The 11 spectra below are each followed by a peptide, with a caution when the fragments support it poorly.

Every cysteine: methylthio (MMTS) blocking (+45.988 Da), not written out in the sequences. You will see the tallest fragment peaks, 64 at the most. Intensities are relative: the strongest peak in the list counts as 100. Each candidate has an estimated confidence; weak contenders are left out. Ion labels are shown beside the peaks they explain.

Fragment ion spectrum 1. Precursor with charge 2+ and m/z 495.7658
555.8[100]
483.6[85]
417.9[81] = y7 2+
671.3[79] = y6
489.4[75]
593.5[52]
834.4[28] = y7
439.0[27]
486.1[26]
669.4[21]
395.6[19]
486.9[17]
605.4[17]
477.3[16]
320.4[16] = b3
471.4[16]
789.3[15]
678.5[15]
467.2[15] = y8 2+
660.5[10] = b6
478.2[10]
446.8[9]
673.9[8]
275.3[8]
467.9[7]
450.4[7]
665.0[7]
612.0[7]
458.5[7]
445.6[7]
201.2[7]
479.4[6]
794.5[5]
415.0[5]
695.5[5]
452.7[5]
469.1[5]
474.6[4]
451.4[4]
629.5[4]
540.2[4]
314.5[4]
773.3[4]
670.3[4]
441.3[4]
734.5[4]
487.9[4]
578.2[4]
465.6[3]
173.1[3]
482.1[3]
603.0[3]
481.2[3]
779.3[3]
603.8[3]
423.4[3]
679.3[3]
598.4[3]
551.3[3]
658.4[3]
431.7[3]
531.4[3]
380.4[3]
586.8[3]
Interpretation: GVYPENALK (35%)

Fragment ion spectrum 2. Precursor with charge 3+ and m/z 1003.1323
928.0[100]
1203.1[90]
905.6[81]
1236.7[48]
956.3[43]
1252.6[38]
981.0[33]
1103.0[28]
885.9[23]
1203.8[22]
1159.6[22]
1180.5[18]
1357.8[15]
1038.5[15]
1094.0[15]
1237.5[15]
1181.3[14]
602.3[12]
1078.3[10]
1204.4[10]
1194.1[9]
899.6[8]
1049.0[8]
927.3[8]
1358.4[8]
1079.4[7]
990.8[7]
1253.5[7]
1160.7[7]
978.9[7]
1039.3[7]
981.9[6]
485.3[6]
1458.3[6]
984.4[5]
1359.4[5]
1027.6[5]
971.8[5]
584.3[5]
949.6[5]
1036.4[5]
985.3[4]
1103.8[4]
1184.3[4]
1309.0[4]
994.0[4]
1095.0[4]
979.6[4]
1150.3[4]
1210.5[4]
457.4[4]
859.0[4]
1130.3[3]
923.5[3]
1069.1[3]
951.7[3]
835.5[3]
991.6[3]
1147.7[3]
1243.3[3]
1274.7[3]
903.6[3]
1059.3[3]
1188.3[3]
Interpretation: unidentified

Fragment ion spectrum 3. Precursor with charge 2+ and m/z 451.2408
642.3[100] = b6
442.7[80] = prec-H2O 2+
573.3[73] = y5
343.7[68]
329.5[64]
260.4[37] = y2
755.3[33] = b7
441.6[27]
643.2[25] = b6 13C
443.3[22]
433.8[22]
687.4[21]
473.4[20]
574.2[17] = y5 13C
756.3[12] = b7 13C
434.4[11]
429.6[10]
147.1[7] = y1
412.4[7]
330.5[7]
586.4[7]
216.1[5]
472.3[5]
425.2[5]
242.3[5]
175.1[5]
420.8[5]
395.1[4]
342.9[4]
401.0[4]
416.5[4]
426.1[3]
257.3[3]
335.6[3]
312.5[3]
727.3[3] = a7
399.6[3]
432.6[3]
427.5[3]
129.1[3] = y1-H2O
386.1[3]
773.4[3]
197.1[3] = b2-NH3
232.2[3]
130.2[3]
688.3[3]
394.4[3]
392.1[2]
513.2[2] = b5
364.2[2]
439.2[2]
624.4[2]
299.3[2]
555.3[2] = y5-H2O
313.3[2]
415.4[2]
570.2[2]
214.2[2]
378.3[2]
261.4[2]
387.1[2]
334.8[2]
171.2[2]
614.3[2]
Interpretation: GRDPSEIK (80%)

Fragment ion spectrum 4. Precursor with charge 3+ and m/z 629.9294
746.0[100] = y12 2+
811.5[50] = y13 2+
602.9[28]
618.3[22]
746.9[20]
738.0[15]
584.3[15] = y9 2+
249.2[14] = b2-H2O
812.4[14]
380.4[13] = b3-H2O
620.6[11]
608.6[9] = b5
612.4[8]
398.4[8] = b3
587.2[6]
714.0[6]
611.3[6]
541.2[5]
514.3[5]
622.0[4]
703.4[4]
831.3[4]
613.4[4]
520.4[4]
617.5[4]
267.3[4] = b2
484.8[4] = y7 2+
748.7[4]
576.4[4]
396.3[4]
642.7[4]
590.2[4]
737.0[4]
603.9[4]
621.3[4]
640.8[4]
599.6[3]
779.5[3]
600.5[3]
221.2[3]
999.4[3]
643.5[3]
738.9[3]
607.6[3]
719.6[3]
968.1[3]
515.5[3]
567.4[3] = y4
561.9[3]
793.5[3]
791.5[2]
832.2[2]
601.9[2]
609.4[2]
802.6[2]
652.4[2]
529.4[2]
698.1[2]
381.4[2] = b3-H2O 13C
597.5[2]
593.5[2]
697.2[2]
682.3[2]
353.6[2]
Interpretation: EHMPIIAQHCDNM[Oxidation]MR (70%); EHMPIIAQHCDNMM[Oxidation]R (30%)
The site of the modification is ambiguous.

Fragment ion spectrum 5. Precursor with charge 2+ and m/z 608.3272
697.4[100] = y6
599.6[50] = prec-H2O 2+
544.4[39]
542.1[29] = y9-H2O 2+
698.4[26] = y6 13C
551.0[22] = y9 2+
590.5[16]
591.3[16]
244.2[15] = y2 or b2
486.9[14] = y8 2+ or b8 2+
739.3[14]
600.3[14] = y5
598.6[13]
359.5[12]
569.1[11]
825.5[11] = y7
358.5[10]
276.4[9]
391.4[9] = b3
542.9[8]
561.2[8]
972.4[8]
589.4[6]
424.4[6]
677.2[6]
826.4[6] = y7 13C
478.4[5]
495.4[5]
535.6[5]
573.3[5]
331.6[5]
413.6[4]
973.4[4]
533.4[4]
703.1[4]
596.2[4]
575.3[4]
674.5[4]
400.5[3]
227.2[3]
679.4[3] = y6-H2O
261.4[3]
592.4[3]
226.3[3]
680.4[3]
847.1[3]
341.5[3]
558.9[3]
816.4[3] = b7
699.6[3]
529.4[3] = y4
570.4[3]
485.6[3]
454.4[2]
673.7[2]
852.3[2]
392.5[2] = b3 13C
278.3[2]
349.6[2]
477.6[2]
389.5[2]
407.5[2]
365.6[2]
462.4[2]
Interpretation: DQFKPAERPK (99%)
Residues whose order the peaks leave open: Q2-F3, R8-K10

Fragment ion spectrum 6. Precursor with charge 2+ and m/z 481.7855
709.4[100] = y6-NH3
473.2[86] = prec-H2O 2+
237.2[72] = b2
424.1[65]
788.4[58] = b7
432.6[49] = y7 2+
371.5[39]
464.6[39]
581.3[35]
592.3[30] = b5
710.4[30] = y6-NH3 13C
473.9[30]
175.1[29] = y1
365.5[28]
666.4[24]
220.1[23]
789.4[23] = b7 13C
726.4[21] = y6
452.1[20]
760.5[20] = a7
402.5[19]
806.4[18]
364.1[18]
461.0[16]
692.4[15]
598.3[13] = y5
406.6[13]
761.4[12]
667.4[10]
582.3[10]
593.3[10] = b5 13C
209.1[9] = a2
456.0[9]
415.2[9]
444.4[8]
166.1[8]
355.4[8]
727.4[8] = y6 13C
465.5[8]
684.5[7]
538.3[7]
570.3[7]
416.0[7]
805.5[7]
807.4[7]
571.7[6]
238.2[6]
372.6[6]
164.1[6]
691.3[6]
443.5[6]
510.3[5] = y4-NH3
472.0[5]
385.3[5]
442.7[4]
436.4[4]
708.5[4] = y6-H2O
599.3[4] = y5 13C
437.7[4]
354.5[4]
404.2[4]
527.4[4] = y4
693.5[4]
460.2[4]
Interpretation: VHQARPVR (90%)
Species: Bemisia tabaci; Residues whose order the peaks leave open: P6-V7

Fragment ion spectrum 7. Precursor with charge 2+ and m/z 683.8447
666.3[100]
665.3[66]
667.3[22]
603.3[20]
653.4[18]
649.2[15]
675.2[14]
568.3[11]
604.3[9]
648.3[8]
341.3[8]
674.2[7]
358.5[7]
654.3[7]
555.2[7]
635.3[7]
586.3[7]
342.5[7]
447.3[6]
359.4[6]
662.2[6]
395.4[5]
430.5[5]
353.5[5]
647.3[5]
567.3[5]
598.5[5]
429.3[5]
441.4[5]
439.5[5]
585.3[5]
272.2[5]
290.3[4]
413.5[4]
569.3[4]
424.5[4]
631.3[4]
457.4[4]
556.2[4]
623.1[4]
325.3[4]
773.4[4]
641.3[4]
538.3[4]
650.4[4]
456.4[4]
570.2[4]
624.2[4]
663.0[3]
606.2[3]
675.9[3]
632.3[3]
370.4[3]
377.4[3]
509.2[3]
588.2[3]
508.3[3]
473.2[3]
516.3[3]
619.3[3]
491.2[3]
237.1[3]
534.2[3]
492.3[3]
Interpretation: none found

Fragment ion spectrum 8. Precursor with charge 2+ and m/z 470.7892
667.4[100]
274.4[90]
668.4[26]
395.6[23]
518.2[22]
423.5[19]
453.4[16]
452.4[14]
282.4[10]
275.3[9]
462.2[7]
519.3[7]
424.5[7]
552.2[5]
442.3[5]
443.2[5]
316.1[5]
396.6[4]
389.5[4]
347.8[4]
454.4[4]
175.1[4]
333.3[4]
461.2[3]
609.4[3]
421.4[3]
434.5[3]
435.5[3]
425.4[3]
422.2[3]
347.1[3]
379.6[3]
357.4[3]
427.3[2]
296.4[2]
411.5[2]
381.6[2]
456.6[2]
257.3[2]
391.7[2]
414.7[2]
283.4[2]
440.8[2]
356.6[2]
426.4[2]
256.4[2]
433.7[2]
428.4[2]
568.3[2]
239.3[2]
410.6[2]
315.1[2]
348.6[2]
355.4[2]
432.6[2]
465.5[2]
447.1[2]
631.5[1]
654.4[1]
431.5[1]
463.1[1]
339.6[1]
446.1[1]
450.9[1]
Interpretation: unidentified

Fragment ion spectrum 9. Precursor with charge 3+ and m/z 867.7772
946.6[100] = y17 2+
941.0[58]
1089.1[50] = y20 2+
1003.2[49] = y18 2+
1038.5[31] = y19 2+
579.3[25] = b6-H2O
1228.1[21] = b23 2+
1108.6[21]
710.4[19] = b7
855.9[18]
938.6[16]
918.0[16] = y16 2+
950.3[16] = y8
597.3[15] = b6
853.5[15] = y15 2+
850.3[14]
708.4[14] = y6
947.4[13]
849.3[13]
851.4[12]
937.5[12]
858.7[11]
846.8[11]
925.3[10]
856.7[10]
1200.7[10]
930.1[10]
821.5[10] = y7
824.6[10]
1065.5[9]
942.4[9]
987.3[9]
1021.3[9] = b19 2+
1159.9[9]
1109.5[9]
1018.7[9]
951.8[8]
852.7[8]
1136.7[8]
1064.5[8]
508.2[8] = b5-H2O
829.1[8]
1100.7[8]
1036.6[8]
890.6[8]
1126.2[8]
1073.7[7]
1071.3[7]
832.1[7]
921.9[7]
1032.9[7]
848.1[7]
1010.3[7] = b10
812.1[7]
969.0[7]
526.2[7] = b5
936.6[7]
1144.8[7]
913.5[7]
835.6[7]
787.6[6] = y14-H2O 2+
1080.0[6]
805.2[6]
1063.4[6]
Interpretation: [Gln->pyro-Glu]-QEAITALGENNIETAIELFTEAIK (90%)
Species: Bemisia tabaci; Residues whose order the peaks leave open: Q1-I4, N11-I16, T20-I23

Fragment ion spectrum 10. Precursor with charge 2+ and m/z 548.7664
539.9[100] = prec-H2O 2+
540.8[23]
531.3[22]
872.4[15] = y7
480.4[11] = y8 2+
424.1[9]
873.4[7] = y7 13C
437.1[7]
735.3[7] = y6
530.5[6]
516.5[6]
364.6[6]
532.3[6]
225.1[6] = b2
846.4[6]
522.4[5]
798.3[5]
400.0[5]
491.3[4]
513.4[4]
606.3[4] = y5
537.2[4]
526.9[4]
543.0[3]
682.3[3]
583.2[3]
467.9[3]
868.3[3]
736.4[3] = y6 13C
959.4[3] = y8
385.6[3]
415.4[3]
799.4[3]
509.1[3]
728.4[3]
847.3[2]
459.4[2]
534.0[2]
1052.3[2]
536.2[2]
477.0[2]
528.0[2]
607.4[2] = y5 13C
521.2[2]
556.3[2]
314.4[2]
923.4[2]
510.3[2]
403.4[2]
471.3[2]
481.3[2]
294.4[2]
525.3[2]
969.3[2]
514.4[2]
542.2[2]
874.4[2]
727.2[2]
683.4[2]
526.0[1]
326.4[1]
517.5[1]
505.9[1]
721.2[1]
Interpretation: HSHEFQVGR (50%)

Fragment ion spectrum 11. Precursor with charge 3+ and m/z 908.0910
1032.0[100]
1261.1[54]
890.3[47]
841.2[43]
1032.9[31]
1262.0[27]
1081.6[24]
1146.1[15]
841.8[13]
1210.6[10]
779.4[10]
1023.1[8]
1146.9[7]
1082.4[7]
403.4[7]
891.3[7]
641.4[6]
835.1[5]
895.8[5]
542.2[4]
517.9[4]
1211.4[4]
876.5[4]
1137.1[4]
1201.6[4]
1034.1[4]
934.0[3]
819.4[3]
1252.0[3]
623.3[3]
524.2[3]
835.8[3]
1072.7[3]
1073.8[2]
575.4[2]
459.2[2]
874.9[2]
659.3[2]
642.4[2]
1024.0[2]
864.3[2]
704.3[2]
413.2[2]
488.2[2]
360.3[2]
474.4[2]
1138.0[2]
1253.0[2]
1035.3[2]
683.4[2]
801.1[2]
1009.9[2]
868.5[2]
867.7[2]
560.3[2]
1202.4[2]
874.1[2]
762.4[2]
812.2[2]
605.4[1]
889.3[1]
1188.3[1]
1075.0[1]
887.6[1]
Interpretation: no peptide assigned

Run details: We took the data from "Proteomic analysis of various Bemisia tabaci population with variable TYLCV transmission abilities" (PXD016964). The sample analysed here came from Bemisia tabaci. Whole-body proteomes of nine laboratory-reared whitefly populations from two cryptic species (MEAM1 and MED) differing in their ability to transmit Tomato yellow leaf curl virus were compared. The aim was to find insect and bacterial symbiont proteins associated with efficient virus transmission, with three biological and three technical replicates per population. Conditions of this sample: material: whole adult insects; medium: cotton seedlings. Enzyme: trypsin. MS/MS acquired on LTQ Orbitrap Velos. Expect fragment mass errors of up to 0.5 m/z.